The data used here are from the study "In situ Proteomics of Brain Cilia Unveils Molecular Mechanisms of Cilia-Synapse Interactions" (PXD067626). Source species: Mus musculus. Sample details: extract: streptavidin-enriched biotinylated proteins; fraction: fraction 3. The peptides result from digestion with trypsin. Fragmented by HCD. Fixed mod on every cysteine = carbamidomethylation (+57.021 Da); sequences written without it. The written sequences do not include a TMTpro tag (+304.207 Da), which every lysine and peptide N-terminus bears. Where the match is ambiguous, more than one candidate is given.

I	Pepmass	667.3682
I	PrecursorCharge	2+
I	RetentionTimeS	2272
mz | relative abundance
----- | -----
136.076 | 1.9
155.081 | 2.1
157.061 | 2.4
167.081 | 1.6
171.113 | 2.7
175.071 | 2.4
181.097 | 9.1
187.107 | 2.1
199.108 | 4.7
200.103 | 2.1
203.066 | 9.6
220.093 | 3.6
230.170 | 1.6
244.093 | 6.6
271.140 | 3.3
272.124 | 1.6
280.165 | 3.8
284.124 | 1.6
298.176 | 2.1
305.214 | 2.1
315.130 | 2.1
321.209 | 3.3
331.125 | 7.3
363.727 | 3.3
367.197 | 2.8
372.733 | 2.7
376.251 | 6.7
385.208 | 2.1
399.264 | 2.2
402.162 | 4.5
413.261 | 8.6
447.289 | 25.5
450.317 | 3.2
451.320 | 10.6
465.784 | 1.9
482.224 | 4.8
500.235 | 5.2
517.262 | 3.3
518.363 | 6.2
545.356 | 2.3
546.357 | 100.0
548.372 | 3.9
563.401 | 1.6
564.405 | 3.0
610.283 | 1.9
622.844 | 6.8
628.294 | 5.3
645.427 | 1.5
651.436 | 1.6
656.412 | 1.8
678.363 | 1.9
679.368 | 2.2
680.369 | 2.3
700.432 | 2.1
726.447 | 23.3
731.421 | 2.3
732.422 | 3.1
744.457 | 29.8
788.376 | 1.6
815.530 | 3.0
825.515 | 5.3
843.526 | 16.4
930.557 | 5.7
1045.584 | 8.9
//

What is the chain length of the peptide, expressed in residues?
The peptide has 11 residues.

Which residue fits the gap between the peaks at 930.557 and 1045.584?
A difference of 115.027 is observed; it matches aspartate (D), residue mass 115.027.

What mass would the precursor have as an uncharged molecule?
1332.722 Da. Working: subtract the proton mass 1.00728 from the m/z, then multiply by 2.

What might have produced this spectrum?
AAVPTVSDQAA
Est. probability: 99%

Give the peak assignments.
546.357 b3
744.457 b5
447.289 b2
726.447 b5-H2O
843.526 b6
203.066 internal SD
181.097 internal PT-H2O
1045.584 b8
331.125 internal SDQ
376.251 b1
244.093 internal DQ
518.363 a3
930.557 b7
628.294 internal PTVSDQ
825.515 b6-H2O
500.235 internal PTVSD
199.108 internal PT
402.162 internal SDQA
280.165 internal VPT-H2O
271.140 y3-H2O
815.530 a6
171.113 internal AV
175.071 internal SD-CO
187.107 internal VS
200.103 internal QA
298.176 internal VPT
385.208 internal PTVS
315.130 internal DQA
305.214 cleaved tag
788.376 y8
272.124 y3-NH3

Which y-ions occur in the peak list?
y8.